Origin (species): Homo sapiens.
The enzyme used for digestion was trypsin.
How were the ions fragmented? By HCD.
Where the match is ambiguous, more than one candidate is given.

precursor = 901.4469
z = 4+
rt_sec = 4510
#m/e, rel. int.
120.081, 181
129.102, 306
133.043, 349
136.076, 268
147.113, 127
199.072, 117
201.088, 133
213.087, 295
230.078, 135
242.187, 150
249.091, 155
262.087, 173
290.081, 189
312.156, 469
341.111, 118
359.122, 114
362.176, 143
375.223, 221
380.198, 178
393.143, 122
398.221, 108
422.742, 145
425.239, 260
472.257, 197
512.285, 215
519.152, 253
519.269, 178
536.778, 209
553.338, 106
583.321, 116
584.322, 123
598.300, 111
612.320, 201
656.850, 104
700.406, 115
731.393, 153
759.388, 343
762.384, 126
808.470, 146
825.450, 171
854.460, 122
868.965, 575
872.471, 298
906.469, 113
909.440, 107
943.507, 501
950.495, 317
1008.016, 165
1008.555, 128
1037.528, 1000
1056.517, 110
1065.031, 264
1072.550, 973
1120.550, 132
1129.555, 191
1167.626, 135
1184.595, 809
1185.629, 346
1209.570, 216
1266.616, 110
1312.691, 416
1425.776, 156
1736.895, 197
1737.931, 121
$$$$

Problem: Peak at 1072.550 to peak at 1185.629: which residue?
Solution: Observed difference: 113.079. Matching residue: leucine or isoleucine (L/I). Residue mass: 113.084.

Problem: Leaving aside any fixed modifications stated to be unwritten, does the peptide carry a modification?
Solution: Yes, this peptide has oxidation on M1 and carbamidomethylation on C11.

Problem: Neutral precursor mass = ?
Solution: With 1.00728 as the proton mass, (m/z − 1.00728) × 4 = 3601.758 Da.

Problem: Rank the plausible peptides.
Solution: M(ox)TLLHFLAELC(cam)ENDYPDVLKFPDELAHVEK (prob. 0.99)

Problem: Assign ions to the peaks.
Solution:
147.11,y1+
375.22,y3+
512.29,y4+
583.32,y5+
825.45,y7+
1037.53,y9+
519.27,y9++
1184.60,y10+
1312.69,y11+
656.85,y11++
1425.78,y12+
868.97,y15++
950.50,y16++
1008.02,y17++
1065.03,y18++
1129.56,y19++
1209.57,y20++
249.09,b2+
362.18,b3+
612.32,b5+
759.39,b6+
380.20,b6++
872.47,b7+
943.51,b8+
472.26,b8++
1072.55,b9+
536.78,b9++
1185.63,b10+
129.10,y1-H2O+
1056.52,y18-NH3++
1120.55,y19-H2O++
808.47,b7-CH4SO+
854.46,b7-H2O+
1008.56,b9-CH4SO+
1167.63,b10-H2O+
584.32,b10-H2O++
731.39,a6+
201.09,internal-AE
213.09,internal-PD
230.08,internal-ND
242.19,internal-LK
262.09,internal-C(cam)E-CO
290.08,internal-C(cam)E
312.16,internal-PDV
341.11,internal-END-H2O
359.12,internal-END
393.14,internal-NDY
398.22,internal-LHF
425.24,internal-PDVL
519.15,internal-C(cam)END
553.34,internal-PDVLK
700.41,internal-PDVLKF
120.08,imm(F)
133.04,imm(C(cam))
136.08,imm(Y)

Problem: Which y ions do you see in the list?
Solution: y1, y3, y4, y5, y7, y9, y10, y11, y12, y15, y16, y17, y18, y19 and y20.

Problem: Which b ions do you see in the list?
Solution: b2, b3, b5, b6, b7, b8, b9 and b10.

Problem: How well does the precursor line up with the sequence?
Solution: The mass error is +3.1 ppm, as the calculated m/z is 901.4441.